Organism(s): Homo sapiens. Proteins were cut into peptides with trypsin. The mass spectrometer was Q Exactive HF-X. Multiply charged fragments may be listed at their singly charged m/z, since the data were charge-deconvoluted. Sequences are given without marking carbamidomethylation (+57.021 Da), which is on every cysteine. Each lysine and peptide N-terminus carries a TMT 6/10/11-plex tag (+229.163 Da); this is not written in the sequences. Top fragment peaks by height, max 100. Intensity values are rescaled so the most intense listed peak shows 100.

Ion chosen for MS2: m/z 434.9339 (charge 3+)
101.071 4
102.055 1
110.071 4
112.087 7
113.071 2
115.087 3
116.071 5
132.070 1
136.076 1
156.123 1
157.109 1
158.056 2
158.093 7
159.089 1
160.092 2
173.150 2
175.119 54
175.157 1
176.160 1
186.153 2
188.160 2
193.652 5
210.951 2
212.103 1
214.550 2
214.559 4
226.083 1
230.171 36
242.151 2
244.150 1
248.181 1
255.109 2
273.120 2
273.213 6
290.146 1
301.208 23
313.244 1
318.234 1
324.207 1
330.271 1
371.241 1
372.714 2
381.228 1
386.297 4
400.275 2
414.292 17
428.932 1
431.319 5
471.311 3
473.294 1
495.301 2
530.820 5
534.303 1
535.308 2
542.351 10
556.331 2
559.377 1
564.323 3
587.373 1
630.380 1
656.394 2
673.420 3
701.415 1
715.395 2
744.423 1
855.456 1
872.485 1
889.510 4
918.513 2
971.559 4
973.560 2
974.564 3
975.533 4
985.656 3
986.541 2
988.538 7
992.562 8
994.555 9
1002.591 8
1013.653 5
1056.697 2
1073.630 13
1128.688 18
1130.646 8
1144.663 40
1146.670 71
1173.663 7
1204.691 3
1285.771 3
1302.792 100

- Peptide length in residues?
  7 amino acid residues.

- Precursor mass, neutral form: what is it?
  The expression (m/z − 1.00728) × 3 evaluates to 1301.780 Da.

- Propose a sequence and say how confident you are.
  AIQNKDR
Probability: 0.99
Also possible: nothing close

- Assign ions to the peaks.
  101.071 imm Q | 112.087 imm R-NH3 | 157.109 y1-H2O | 158.093 y1-NH3 | 175.119 y1 | 230.171 whole tag | 273.120 y2-NH3 | 273.213 a1 | 290.146 y2 | 301.208 b1 | 324.207 y3(2+) | 372.714 y4-NH3(2+) | 381.228 y4(2+) | 386.297 a2 | 414.292 b2 | 428.932 parent-H2O(3+) | 542.351 b3 | 556.331 b6-NH3(2+) | 630.380 y3-NH3 | 656.394 b4 | 715.395 internal-QNKD | 744.423 y4-NH3 | 872.485 y5-NH3 | 889.510 y5 | 985.656 a5 | 1002.591 y6 | 1013.653 b5 | 1128.688 b6 | 1302.792 parent

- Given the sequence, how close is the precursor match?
  Calculated m/z: 434.9347; error: -1.7 ppm.

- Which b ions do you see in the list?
  b1, b2, b3, b4, b5 and b6.

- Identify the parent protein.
  SERPINE1 mRNA-binding protein 1 (SERBP1, Q8NC51), residues 295 to 301.

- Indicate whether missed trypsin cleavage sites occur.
  The count is 1, after K5.